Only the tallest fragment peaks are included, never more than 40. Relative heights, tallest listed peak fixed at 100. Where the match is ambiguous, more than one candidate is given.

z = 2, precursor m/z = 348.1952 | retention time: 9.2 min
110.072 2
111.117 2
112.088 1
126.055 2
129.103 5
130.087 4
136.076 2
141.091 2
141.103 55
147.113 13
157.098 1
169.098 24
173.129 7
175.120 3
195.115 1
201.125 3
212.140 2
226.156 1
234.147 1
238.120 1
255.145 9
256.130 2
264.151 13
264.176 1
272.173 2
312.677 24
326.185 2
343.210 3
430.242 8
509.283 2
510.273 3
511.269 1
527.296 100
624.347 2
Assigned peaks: 175.120 y1+ +R, 343.210 y3+ +PA, 430.242 y4+ +S, 527.296 y5+ +P, 264.151 y5++, 169.098 b2+ +PA, 326.185 y3-NH3+, 509.283 y5-H2O+, 510.273 y5-NH3+, 255.145 y5-H2O++, 141.103 a2+, 238.120 internal-APS-H2O, 256.130 internal-APS, 112.088 Imm-R-NH3
Sequence: PAPSPAR (low, 45%); else APPAPSR (very low, 20%)
More than one peptide fits the precursor and some of the fragments.
Precursor neutral mass: 694.376 Da

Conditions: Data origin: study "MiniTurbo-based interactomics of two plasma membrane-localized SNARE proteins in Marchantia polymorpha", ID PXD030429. Organism: Marchantia polymorpha. Streptavidin or Myc-Trap pulldown, on-bead trypsin digestion, stage-tip desalting; nanoLC C18 (EASY-nLC) coupled to Q Exactive (Plus), DDA Top10/Top15 HCD. Protease for the digest: trypsin. Fragmentation by HCD; spectra measured on Q Exactive.